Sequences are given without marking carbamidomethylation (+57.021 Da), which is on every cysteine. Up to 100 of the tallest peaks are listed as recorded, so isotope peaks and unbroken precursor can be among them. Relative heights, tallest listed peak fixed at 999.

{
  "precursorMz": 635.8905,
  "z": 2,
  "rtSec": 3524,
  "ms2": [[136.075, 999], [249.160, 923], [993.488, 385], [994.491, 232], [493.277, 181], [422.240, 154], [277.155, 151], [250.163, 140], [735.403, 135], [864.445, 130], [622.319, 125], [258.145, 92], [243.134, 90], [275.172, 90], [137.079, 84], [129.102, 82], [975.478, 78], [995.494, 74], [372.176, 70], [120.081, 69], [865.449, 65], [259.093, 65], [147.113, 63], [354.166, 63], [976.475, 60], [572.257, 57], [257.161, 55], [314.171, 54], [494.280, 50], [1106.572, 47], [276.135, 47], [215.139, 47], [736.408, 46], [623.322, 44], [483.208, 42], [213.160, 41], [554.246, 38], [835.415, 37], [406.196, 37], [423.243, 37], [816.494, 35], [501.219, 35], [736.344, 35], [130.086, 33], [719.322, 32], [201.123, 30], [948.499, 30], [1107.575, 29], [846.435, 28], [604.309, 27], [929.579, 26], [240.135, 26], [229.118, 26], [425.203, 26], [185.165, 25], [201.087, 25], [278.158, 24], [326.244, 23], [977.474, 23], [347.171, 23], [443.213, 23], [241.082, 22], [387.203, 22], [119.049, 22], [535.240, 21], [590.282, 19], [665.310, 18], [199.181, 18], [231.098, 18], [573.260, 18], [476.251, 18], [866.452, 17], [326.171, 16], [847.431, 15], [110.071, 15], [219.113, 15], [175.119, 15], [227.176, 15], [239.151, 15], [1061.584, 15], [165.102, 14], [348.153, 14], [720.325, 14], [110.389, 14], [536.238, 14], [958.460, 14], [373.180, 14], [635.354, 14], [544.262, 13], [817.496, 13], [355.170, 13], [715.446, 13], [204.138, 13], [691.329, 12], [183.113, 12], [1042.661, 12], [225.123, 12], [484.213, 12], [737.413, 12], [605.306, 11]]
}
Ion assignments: y1 (175.119); y6 (715.446); y7 (816.494); y8 (929.579); y9 (1042.661); b2 (229.118); a2 (201.123); y7 13C (817.496)
Sequence: EVILTIEGLKR
Reliability: 75%
Measured neutral mass: 1269.766 Da
Looks chimeric with: YIEELEAFQK (2+, m/z 635.32): y1 (147.113); y2 (275.172); b2 (277.155); b3 (406.196); y3 (422.240); y4 (493.277); b4 (535.240); y5 (622.319); y6 (735.403); y7 (864.445); y8 (993.488); y9 (1106.572)

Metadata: The peptides come from proteins digested with trypsin. Note that the data were acquired on Orbitrap Exploris 480 with HCD fragmentation.